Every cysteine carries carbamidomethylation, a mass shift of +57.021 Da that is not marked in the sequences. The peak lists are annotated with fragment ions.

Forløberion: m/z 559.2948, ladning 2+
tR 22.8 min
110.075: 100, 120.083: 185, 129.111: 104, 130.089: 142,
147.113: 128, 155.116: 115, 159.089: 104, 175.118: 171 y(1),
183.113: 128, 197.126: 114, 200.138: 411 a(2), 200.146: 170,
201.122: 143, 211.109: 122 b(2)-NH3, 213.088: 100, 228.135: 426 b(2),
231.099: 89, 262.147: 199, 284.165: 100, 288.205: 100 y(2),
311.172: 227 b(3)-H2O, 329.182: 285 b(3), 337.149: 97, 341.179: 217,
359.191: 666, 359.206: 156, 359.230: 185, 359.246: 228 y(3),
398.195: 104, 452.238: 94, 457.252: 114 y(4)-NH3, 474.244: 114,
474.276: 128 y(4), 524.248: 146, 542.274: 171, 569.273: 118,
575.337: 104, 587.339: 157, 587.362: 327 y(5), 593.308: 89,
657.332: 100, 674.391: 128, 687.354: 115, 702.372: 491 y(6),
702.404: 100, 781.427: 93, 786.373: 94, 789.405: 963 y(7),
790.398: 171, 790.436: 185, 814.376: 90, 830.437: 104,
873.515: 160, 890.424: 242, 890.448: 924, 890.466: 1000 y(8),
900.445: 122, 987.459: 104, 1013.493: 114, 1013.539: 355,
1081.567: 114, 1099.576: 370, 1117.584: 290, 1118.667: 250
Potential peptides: {"NLTSDLDALR": "99%"}
Formula: C46H80N14O18 | Precursor mass error: -2.2 ppm | Explained intensity: 37% | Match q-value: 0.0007 | Observed mass: 1116.575 Da

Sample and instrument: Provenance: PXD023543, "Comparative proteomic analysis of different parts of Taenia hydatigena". Biological source: Taenia hydatigena. The study compares the proteomes of two parts of the larval cyst (Cysticercus tenuicollis) of the canine tapeworm Taenia hydatigena: the scolex (CS) and the cyst without the scolex (CWS). The cysts were collected from the mesentery of slaughtered sheep and profiled by label-free LC-MS/MS, with selected proteins validated by Western blotting. Digestion of the proteins employed trypsin. Mass spectrometer: TripleTOF 5600.